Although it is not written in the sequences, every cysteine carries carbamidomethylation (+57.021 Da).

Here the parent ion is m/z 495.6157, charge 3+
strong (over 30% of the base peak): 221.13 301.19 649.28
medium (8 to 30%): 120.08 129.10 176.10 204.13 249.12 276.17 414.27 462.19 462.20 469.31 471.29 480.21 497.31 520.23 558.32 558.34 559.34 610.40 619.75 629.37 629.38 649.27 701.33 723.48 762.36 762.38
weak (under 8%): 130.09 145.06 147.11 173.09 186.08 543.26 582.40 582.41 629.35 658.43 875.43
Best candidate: LGGVGLILIEDETR 99%
Modified residues: none; Molecular formula: C65H113N17O22; Matched intensity: 21%
Peak annotations: {"y(2)": 276.17, "a(6)": 469.31, "b(6)": 497.31, "y(4)": 520.23, "a(7)": 582.40, "b(7)": 610.40, "y(11)++": 629.35, "y(5)": 649.28, "b(8)": 723.48, "y(6)": 762.36, "y(7)": 875.43}

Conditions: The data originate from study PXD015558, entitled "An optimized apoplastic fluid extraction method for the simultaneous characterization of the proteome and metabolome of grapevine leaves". The specimen is from Vitis vinifera. Recorded for this sample: material: leaf apoplastic fluid; extract: apoplastic proteins, methanol/ammonium acetate precipitated, in-gel trypsin digest. Proteolysis was carried out with trypsin. Measured on TripleTOF 6600.